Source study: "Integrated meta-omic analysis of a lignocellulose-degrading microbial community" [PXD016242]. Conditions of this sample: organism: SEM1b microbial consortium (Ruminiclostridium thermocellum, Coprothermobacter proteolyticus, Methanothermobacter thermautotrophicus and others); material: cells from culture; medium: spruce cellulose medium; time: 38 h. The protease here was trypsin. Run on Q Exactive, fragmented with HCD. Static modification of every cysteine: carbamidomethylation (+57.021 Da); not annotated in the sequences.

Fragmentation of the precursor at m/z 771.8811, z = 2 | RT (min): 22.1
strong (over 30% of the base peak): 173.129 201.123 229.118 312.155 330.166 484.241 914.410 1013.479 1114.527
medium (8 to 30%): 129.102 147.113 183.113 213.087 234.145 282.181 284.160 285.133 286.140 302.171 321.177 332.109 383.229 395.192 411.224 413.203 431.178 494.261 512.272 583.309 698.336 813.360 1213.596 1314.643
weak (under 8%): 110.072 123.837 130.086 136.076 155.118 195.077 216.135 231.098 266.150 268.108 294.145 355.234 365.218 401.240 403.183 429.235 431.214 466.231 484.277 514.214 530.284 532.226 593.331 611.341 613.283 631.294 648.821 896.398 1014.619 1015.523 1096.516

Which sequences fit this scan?
* VETVTVTDDVYSSK (near certain, 99%)

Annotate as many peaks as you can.
129.102: y1-H2O; 130.086: y1-NH3; 136.076: Y immonium; 147.113: y1; 201.123: a2; 213.087: int. ET-H2O; 216.135: y2-H2O; 229.118: b2; 231.098: int. ET; 234.145: y2; 302.171: a3; 312.155: b3-H2O; 321.177: y3; 330.166: b3; 332.109: int. TDD; 401.240: a4; 411.224: b4-H2O; 429.235: b4; 431.178: int. VTDD; 431.214: int. ETVT; 466.231: y4-H2O; 484.241: y4; 512.272: b5-H2O; 530.284: b5; 583.309: y5; 611.341: b6-H2O; 648.821: y12-H2O 2+; 698.336: y6; 813.360: y7; 896.398: y8-H2O; 914.410: y8; 1013.479: y9; 1096.516: y10-H2O; 1114.527: y10; 1213.596: y11; 1314.643: y12

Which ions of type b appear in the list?
b2, b3, b4 and b5.

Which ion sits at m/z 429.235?
m/z 429.235 corresponds to b4, i.e. the first 4 residues (VETV), charge 1+.

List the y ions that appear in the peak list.
y1, y2, y3, y4, y5, y6, y7, y8, y9, y10, y11 and y12.